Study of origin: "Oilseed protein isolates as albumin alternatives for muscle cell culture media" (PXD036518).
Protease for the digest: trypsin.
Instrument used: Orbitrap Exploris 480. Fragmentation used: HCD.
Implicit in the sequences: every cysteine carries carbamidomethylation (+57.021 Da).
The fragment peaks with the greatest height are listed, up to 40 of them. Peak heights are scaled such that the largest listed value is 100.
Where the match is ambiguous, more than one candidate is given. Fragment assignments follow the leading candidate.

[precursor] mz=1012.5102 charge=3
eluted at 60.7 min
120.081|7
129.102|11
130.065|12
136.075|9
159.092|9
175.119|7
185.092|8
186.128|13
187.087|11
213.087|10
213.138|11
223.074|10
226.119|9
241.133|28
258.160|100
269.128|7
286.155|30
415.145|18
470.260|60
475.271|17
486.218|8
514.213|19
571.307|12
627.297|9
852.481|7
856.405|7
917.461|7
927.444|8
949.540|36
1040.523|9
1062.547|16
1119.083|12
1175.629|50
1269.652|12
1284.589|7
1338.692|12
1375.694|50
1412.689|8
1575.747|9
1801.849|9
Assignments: y4 (470.260) | y5 +T (571.307) | y8 +PLA (852.481) | y9 +P (949.540) | y9²⁺ (475.271) | y11 +PE (1175.629) | y12 +Y (1338.692) | y19²⁺ (1062.547) | y20²⁺ +I (1119.083) | y23²⁺ +SDV (1269.652) | y25²⁺ +PD (1375.694) | y25³⁺ (917.461) | b2 +WV (286.155) | y1-H2O (129.102) | a2 (258.160) | internal-PD-CO (185.092) | internal-PD (213.087) | internal-PDSD (415.145) | internal-PDSDV (514.213) | internal-PDSDVI (627.297) | imm(Y) (136.075) | imm(W) (159.092)
Rank 1: WVPDSDVITQALEDKYPEPPLATPPEK [high, 90%]
Mods: none; Calculated mass: 3034.5175 Da; Explained intensity: 74%; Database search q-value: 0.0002